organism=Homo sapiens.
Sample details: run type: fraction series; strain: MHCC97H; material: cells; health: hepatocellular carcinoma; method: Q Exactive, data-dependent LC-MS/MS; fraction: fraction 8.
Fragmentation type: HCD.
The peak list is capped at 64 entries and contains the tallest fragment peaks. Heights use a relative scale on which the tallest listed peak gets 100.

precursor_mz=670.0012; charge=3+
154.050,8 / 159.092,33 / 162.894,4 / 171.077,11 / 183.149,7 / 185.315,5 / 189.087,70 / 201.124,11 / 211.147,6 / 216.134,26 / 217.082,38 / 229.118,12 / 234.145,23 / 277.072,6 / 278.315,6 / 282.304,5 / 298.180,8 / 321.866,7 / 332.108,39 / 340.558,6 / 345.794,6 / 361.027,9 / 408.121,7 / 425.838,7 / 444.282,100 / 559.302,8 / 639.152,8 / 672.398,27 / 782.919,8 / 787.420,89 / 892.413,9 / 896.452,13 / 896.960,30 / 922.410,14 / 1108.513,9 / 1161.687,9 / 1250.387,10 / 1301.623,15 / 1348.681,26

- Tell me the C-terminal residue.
  Lysine [K].

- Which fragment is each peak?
  imm. W 159.09
a2 189.09
IS internal 201.12
y2-H2O 216.13
b2 217.08
DI internal 229.12
y2 234.15
b3 332.11
y4 444.28
y5 559.30
y6 672.40
y7 787.42
y15^2 896.45
b8 922.41
b9 1108.51
y11 1348.68

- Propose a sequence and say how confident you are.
  SEDISKFDWLDLDPLSK (confident)

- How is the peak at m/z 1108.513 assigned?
  The peak at m/z 1108.513 is b9: the first 9 residues (SEDISKFDW), charge 1+.

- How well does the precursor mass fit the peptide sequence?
  Referenced to the computed m/z of 670.0018, the error is -1.0 ppm.